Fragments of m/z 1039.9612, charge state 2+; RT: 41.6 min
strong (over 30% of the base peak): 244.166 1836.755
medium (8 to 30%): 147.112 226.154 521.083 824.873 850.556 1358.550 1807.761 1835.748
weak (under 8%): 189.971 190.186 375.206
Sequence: TNTDDRYFTDEFQAMPK 90%
Monoisotopic mass: 2077.9051 Da
Precursor error: +1.3 ppm
Matched intensity: 71%
Bond coverage: 4 of 16
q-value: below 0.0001
Measured neutral mass: 2077.908 Da
Order not fixed by the main ion series: T1-E11, F12-A14
Fragment matches: 147.112 -> y1 | 226.154 -> y2-H2O | 244.166 -> y2 | 375.206 -> y3 | 1358.550 -> b11 | 1807.761 -> a15 | 1835.748 -> b15

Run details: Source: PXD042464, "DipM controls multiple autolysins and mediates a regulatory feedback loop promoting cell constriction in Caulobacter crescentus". The analysed material came from Caulobacter vibrioides. Experimental condition: strain: NA1000 derivative; material: cells; extract: anti-FLAG co-immunoprecipitation after formaldehyde crosslinking. The digesting enzyme was trypsin. Spectra were recorded on Q Exactive Plus using HCD fragmentation.